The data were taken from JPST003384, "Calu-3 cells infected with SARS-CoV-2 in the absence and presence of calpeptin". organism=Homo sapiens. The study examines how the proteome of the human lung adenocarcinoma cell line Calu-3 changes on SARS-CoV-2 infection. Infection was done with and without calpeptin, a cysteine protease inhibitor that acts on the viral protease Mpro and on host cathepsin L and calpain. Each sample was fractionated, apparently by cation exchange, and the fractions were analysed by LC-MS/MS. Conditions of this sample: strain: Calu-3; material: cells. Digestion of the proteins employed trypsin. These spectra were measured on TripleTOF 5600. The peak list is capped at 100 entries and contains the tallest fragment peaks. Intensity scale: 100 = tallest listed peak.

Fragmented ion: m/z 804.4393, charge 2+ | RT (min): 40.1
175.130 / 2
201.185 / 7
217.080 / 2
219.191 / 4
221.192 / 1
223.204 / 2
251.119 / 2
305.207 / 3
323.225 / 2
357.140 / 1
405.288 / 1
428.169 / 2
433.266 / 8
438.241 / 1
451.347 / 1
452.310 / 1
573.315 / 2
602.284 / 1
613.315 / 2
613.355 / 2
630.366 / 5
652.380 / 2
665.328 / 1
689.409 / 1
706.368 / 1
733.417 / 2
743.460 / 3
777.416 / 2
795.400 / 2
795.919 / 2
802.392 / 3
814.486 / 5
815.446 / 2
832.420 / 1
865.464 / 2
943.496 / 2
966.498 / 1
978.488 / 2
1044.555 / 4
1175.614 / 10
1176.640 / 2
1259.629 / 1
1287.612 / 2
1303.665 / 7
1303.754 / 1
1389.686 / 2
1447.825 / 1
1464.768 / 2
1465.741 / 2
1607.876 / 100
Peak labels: y6 630.37, y8 +AI 814.49, y10 +TE 1044.56, y11 +M 1175.61, b1 +[iTRAQ8plex]-Q 433.27, b10-NH3 1303.67, parent-NH3²⁺ 795.92, parent 1607.88
Best hit: [iTRAQ8plex]-QMTEAIGPSTIR (prob. 0.90)
Monoisotopic mass: 1606.8655 Da | Cleavages seen: 4 of 11 | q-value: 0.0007 | Protein: Major vault protein (MVP, Q14764) | Protein positions: 797-808 | Residues whose order the peaks leave open: T3-E4, A5-I6, G7-R12